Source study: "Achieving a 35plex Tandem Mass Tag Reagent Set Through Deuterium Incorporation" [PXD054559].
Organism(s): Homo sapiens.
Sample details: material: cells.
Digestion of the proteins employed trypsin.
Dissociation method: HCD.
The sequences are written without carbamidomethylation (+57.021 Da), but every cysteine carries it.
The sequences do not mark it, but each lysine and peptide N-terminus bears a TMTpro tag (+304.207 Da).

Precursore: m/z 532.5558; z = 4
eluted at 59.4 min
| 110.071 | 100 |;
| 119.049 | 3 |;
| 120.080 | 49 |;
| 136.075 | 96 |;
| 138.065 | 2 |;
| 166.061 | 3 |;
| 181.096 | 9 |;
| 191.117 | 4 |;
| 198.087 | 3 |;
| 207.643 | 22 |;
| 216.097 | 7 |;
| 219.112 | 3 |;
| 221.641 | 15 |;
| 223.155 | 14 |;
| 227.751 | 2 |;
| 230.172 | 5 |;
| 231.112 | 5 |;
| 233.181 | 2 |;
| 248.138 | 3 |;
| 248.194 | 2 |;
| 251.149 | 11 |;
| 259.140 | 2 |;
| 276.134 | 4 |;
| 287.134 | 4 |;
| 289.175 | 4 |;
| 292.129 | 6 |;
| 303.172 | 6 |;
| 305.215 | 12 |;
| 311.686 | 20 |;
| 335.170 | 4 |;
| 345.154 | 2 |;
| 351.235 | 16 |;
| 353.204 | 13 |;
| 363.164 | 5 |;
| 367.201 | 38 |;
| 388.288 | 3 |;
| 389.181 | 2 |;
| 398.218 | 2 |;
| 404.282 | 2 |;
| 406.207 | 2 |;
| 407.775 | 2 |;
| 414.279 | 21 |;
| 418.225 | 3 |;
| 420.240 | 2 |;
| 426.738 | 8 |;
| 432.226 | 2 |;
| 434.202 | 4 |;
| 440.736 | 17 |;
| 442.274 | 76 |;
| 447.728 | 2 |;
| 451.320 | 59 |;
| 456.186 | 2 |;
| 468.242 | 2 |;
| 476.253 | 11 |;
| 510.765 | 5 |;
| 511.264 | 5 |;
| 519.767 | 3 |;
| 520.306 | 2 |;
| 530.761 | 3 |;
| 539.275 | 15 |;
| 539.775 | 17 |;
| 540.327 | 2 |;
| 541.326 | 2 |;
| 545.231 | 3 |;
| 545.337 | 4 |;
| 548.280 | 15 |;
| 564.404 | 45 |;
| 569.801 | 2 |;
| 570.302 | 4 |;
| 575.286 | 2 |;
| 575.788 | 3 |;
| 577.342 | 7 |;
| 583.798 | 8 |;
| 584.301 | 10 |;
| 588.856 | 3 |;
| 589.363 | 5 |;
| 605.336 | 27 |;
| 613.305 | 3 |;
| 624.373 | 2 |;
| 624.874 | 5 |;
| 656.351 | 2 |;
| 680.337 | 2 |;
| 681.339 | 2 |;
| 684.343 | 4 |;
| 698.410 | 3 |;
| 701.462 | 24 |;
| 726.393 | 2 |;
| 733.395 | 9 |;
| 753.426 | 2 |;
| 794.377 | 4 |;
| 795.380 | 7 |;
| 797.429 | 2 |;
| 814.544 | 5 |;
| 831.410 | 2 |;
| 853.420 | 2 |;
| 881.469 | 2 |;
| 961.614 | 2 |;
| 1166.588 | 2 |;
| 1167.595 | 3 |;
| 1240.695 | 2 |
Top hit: HYQFASGAFLHIK
Probability: 0.99
Modified residues: only the fixed ones
Chemical formula: C89[13C]14H153N21[15N]4O23
Monoisotopic mass: 2126.1922 Da
Precursor mass error: +0.9 ppm
Intensity explained: 80%
Backbone bonds with an ion: 12 of 12
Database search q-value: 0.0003
Protein: Programmed cell death 6-interacting protein (PDCD6IP, Q8WUM4)
Protein positions: 152-164
Taxon: Homo sapiens
Measured neutral mass: 2126.194 Da
Residues the ladder does not order: none
Fragment ions: 110.071 immonium H, 120.080 immonium F, 136.075 immonium Y, 191.117 internal FA-CO, 198.087 internal ASG-H2O, 216.097 internal ASG, 219.112 internal FA, 221.641 b1++, 223.155 internal LH-CO, 248.138 internal QF-CO, 251.149 internal LH, 276.134 internal QF, 287.134 internal ASGA, 292.129 internal YQ, 303.172 b2++, 305.215 whole tag, 351.235 y3++, 363.164 internal FASG, 367.201 b3++, 398.218 internal FLH, 407.775 y4++, 414.279 a1, 432.226 b4-NH3++, 434.202 internal QFAS, 440.736 b4++, 442.274 b1, 451.320 y1, 476.253 b5++, 510.765 b6-H2O++, 511.264 b6-H2O++ isotope, 519.767 b6++, 539.275 b7-H2O++, 539.775 b7-H2O++ isotope, 545.337 y7++, 548.280 b7++, 564.404 y2, 575.286 b8-NH3++, 577.342 a2, 583.798 b8++, 584.301 b8++ isotope, 588.856 y8++, 605.336 b2, 624.373 y9++, 701.462 y3, 733.395 b3, 753.426 y11-NH3++, 814.544 y4, 961.614 y5, 1166.588 b8, 1167.595 b8 isotope